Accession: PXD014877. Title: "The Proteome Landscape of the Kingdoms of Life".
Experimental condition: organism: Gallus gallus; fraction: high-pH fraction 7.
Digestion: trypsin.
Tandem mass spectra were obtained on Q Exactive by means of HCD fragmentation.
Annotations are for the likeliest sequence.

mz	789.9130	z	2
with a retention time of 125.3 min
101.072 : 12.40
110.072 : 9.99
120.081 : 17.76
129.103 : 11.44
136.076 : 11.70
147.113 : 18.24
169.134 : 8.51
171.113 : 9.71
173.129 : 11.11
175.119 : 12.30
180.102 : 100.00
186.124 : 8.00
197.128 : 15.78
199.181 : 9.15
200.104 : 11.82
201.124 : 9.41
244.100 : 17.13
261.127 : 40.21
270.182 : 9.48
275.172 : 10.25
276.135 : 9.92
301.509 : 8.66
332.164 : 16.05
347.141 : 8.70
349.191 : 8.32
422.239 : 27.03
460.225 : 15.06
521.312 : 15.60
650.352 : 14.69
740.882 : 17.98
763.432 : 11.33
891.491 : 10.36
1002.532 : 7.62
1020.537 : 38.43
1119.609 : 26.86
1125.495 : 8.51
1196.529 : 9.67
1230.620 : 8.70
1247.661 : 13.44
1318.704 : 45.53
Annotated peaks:
mz,ion
147.113,y1 +K
275.172,y2 +Q
422.239,y3 +F
521.312,y4 +V
650.352,y5 +E
763.432,y6 +L
891.491,y7 +Q
1020.537,y8 +E
1119.609,y9 +V
1247.661,y10 +Q
1318.704,y11 +A
261.127,b2 +LM(+15.99)
332.164,b3 +A
460.225,b4 +Q
129.103,y1-H2O
1002.532,y8-H2O
197.128,b2-CH4SO
200.104,int(AQ)
276.135,int(FQ)
347.141,int(M(+15.99)AQ)
101.072,Imm-Q
120.081,Imm-F
Best candidate: LM(+15.99)AQVEQLEVFQK
P(correct): 0.99
Mods: oxidation on M2 | Precursor mass error: -0.6 ppm | Share of listed intensity explained: 59% | Measured neutral mass: 1577.811 Da | Order not shown by the fragments: L1-M2